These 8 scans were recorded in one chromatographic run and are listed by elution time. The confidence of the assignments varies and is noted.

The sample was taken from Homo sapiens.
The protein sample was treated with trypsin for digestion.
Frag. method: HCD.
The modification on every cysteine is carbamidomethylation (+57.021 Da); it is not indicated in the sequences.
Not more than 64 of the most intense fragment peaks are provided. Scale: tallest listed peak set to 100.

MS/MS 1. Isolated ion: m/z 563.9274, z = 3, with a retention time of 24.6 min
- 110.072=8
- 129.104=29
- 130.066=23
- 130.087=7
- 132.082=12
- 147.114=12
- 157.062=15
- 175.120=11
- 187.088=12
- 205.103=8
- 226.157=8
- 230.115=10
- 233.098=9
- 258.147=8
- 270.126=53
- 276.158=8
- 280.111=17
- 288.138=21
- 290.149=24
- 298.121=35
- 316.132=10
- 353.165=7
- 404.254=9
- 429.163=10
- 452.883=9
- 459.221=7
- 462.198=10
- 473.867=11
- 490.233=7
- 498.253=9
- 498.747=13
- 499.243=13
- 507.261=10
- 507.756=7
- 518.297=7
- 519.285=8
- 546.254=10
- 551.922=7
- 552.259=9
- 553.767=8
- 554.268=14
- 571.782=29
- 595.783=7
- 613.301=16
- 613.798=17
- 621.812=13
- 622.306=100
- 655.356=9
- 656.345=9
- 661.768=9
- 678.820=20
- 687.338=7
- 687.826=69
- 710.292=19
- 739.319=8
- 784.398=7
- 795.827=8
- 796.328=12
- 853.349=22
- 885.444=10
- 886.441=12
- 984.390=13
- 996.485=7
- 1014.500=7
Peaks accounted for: {"y(1)": 147.11, "y(2)": 276.16, "y(3)": 404.25, "y(4)": 518.30, "y(5)": 655.36, "y(6)": 784.40, "y(7)": 885.44, "y(8)": 1014.50, "y(8)++": 507.76, "y(9)++": 571.78, "y(10)++": 622.31, "y(11)++": 687.83, "b(2)": 316.13, "y(1)-H2O": 129.10, "y(1)-NH3": 130.09, "y(2)-H2O": 258.15, "y(8)-H2O": 996.49, "y(8)-H2O++": 498.75, "y(10)-H2O++": 613.30, "y(10)-NH3++": 613.80, "y(11)-H2O++": 678.82, "b(2)-H2O": 298.12, "b(3)-H2O": 429.16, "a(2)": 288.14, "internal MT-CO": 205.10, "internal TQ": 230.12, "internal MT": 233.10, "immonium H": 110.07, "y(7) iso1": 886.44}
Rank 1: EWMTQQ[Deamidated]TEHNKEK
Confidence: 70%
Close rivals: EWMTQ[Deamidated]QTEHNKEK 25%

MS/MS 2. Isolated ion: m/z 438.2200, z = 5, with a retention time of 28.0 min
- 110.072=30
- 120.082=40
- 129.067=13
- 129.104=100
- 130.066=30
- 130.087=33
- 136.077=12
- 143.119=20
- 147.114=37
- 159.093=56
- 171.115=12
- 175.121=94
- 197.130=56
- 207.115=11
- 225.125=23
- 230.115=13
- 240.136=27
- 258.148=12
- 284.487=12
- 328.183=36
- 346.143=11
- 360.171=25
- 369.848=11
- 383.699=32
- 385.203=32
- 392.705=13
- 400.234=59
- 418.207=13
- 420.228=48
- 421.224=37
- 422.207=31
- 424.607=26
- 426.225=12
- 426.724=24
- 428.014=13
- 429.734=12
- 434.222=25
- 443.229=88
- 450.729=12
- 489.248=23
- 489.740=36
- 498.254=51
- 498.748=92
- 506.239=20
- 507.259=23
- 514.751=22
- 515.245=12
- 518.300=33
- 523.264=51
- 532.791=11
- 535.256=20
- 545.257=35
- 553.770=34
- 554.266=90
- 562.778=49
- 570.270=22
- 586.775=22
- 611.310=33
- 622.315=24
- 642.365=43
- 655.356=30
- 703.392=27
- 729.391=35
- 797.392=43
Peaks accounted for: {"y(1)": 147.11, "y(4)": 518.30, "y(5)": 655.36, "y(5)++": 328.18, "y(6)++": 392.71, "y(7)++": 443.23, "y(8)++": 507.26, "y(1)-H2O": 129.10, "y(1)-NH3": 130.09, "y(2)-H2O": 258.15, "y(6)-H2O++": 383.70, "y(7)-H2O++": 434.22, "y(8)-H2O++": 498.25, "y(8)-NH3++": 498.75, "y(9)-NH3++": 562.78, "b(2)-NH3": 225.13, "b(5)-NH3": 611.31, "b(6)-NH3": 797.39, "b(8)-H2O++": 514.75, "b(8)-NH3++": 515.25, "immonium H": 110.07, "immonium W": 159.09}
Rank 1: QLEKEWMTQQTEHNKEK
Confidence: 90%
Close rivals: none in contention

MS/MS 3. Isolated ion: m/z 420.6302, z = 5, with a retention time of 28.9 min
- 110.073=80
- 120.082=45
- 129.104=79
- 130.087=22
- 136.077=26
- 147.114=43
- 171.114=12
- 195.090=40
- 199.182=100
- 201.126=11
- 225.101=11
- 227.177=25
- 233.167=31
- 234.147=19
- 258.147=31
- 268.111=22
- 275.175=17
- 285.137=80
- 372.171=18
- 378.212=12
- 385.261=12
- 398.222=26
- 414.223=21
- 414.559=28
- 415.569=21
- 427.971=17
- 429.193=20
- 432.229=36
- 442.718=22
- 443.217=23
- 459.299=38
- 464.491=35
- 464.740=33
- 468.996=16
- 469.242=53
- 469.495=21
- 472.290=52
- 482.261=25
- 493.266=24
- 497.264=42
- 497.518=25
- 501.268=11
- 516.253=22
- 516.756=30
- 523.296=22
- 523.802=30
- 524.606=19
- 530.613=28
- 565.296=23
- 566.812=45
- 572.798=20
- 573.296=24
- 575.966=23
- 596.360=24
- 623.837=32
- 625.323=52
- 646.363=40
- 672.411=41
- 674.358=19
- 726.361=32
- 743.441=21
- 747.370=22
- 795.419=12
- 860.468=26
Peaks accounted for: {"y(1)": 147.11, "y(2)": 275.18, "y(4)": 459.30, "y(5)": 596.36, "y(7)": 860.47, "y(9)++": 523.30, "y(10)++": 566.81, "y(10)+++": 378.21, "y(11)++": 623.84, "y(12)++": 674.36, "y(13)+++": 482.26, "y(14)+++": 501.27, "y(16)+++": 575.97, "b(2)": 227.18, "y(1)-H2O": 129.10, "y(1)-NH3": 130.09, "y(2)-NH3": 258.15, "a(2)": 199.18, "internal FHS": 372.17, "internal IFH": 398.22, "internal FHSG": 429.19, "immonium H": 110.07, "immonium F": 120.08, "immonium Y": 136.08}
Rank 1: IIFHSGPTNSGKTYHAIQK
Confidence: 99%
Close rivals: none in contention

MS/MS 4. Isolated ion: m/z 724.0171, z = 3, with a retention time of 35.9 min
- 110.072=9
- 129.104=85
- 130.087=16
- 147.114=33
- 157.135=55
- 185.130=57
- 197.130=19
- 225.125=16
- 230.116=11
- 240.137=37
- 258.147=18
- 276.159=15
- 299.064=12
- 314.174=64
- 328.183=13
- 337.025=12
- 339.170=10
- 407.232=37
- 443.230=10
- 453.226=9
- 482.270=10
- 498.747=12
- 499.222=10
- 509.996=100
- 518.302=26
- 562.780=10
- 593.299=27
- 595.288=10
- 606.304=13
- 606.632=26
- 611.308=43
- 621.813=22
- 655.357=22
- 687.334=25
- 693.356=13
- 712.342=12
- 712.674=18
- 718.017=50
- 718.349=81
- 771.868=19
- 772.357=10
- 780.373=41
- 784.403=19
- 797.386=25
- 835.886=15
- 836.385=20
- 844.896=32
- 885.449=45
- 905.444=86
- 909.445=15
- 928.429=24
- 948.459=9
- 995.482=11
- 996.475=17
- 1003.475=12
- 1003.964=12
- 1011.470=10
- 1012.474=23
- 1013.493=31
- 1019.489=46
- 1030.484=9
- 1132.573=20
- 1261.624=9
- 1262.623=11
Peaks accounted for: {"y(1)": 147.11, "y(2)": 276.16, "y(4)": 518.30, "y(5)": 655.36, "y(5)++": 328.18, "y(6)": 784.40, "y(7)": 885.45, "y(7)++": 443.23, "y(10)++": 621.81, "y(11)++": 687.33, "y(12)++": 780.37, "y(13)++": 844.90, "b(2)": 225.13, "b(4)": 482.27, "b(5)": 611.31, "b(6)": 797.39, "b(7)": 928.43, "b(16)++": 1012.47, "y(1)-H2O": 129.10, "y(1)-NH3": 130.09, "y(2)-H2O": 258.15, "y(8)-NH3": 996.48, "y(8)-NH3++": 498.75, "y(9)-NH3++": 562.78, "y(12)-NH3++": 771.87, "y(13)-H2O++": 835.89, "y(13)-NH3++": 836.39, "b(5)-H2O": 593.30, "b(8)-H2O": 1011.47, "b(16)-H2O++": 1003.48, "b(16)-NH3++": 1003.96, "a(2)": 197.13, "prec-H2O+++": 718.02, "prec-NH3+++": 718.35, "internal TQ": 230.12, "immonium H": 110.07}
Rank 1: [Gln->pyro-Glu]-QLEKEWMTQQTEHNKEK
Confidence: 99%
Close rivals: none in contention

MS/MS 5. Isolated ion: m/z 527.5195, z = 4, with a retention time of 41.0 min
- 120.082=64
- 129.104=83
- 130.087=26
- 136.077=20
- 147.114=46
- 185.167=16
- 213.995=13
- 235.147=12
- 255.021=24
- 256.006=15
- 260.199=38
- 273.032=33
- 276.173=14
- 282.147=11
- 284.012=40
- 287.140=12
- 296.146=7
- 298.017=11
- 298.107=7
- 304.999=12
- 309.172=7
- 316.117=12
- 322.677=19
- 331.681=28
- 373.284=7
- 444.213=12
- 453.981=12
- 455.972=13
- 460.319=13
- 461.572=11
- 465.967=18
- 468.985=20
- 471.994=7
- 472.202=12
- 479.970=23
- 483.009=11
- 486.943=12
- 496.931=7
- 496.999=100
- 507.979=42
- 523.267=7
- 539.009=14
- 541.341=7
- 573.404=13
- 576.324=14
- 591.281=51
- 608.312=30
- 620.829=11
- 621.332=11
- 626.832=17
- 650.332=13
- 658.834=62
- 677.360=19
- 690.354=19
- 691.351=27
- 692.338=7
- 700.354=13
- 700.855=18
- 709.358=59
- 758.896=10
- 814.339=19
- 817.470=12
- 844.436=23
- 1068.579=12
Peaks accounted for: {"y(1)": 147.11, "y(2)": 260.20, "y(3)": 373.28, "y(4)": 460.32, "y(5)": 573.40, "y(7)": 817.47, "y(9)": 1068.58, "y(10)++": 608.31, "y(11)++": 658.83, "y(12)++": 709.36, "y(13)++": 758.90, "b(2)": 276.17, "b(5)": 591.28, "b(5)++": 296.15, "b(6)": 690.35, "y(1)-H2O": 129.10, "y(1)-NH3": 130.09, "y(11)-CH4SO++": 626.83, "y(12)-CH4SO++": 677.36, "y(12)-H2O++": 700.35, "y(12)-NH3++": 700.86, "b(5)-H2O++": 287.14, "prec-NH3++++": 523.27, "internal EGE-H2O": 298.11, "internal EGE": 316.12, "internal KEGE": 444.21, "immonium F": 120.08}
Rank 1: FKEGEVTTM[Oxidation]NHEDLSLLK
Confidence: 99%
Close rivals: none in contention

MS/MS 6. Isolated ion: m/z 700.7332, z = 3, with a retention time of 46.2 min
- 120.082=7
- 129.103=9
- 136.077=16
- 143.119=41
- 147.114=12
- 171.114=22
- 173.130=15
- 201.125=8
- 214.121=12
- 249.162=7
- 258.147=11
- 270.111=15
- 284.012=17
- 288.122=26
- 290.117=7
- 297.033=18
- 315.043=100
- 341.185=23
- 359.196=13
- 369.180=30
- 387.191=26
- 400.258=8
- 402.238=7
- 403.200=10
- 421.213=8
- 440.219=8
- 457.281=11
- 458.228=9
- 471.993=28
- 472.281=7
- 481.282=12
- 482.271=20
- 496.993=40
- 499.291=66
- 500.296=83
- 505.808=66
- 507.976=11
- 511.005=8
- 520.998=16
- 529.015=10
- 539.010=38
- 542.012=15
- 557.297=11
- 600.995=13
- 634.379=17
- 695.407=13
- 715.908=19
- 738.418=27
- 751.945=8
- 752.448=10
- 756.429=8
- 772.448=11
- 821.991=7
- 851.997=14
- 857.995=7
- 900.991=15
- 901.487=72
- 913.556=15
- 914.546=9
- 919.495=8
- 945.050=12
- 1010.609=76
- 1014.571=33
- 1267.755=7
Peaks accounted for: {"y(1)": 147.11, "y(9)": 913.56, "y(9)++": 457.28, "y(10)": 1010.61, "y(10)++": 505.81, "y(13)": 1267.76, "y(13)++": 634.38, "y(14)++": 715.91, "y(15)++": 772.45, "y(16)++": 821.99, "b(2)": 171.11, "b(4)": 387.19, "b(5)": 458.23, "b(6)": 557.30, "y(1)-H2O": 129.10, "y(2)-NH3": 201.13, "b(4)-H2O": 369.18, "b(5)-H2O": 440.22, "a(2)": 143.12, "a(4)": 359.20, "internal SAV": 258.15, "internal ESA-H2O": 270.11, "internal ESA": 288.12, "internal GTKL": 400.26, "internal IYGS": 421.21, "internal PPGTK": 481.28, "immonium Y": 136.08}
Rank 1: GLESAVIYGSLPPGTKLAQAK
Confidence: 90%
Close rivals: none in contention

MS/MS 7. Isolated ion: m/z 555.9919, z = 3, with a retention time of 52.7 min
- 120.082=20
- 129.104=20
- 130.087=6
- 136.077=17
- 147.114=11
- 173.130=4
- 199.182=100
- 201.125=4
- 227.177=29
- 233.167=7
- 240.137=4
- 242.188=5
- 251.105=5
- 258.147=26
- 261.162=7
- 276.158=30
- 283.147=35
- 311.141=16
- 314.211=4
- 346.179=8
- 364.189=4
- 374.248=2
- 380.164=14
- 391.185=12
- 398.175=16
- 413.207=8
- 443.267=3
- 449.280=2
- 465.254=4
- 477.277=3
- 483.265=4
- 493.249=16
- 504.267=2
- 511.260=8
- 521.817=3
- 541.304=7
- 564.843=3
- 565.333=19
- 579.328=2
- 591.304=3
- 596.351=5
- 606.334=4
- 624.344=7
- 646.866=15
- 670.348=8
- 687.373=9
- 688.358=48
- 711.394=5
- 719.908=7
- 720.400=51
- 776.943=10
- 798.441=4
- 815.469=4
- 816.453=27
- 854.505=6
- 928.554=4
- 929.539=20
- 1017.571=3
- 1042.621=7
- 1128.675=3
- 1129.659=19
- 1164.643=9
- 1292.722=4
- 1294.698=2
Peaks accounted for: {"y(1)": 147.11, "y(2)": 276.16, "y(3)": 391.19, "y(4)": 504.27, "y(5)": 591.30, "y(6)": 688.36, "y(7)": 816.45, "y(8)": 929.54, "y(9)": 1042.62, "y(9)++": 521.82, "y(10)": 1129.66, "y(10)++": 565.33, "y(11)": 1292.72, "y(11)++": 646.87, "y(12)++": 720.40, "y(13)++": 776.94, "b(2)": 227.18, "b(3)": 374.25, "b(5)": 624.34, "y(1)-H2O": 129.10, "y(1)-NH3": 130.09, "y(2)-H2O": 258.15, "y(6)-H2O": 670.35, "y(7)-H2O": 798.44, "y(12)-H2O++": 711.39, "b(5)-H2O": 606.33, "a(2)": 199.18, "a(5)": 596.35, "internal SL-CO": 173.13, "internal SL": 201.13, "internal IF-CO": 233.17, "internal IK": 242.19, "internal YS": 251.11, "internal IF": 261.16, "internal FY-CO": 283.15, "internal FY": 311.14, "internal SLI": 314.21, "internal YSL-H2O": 346.18, "internal YSL": 364.19, "internal FYS-H2O": 380.16, "internal FYS": 398.18, "internal PSIN[Deamidated]": 413.21, "internal YSLI": 477.28, "internal IFYS": 511.26, "immonium F": 120.08, "immonium Y": 136.08}
Rank 1: IIFYSLIKPSIN[Deamidated]EK
Confidence: 99%
Close rivals: none in contention

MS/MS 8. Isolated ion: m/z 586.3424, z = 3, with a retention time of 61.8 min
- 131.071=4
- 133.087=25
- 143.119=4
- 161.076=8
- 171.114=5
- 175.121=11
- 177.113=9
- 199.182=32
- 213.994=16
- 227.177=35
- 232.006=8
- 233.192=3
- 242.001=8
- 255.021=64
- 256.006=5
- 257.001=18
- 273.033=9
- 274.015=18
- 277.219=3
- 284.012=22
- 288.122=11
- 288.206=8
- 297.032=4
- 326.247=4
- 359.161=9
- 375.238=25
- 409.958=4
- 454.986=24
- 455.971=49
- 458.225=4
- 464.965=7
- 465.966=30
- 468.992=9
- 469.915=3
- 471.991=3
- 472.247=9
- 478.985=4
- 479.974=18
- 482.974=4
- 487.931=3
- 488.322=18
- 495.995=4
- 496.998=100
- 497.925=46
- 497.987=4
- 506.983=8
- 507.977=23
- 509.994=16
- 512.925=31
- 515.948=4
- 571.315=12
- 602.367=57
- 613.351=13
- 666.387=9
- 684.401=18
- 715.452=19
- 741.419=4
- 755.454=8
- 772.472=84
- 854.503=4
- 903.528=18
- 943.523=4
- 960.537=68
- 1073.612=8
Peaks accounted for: {"y(1)": 175.12, "y(2)": 288.21, "y(3)": 375.24, "y(4)": 488.32, "y(5)": 602.37, "y(6)": 715.45, "y(7)": 772.47, "y(9)": 960.54, "y(10)": 1073.61, "b(2)": 227.18, "b(3)": 326.25, "b(7)": 684.40, "b(9)": 854.50, "y(7)-NH3": 755.45, "b(7)-H2O": 666.39, "a(2)": 199.18, "internal ATD": 288.12, "internal ATDA": 359.16}
Rank 1: ILVATDAIGMGLNLSIR
Confidence: 99%
Close rivals: none in contention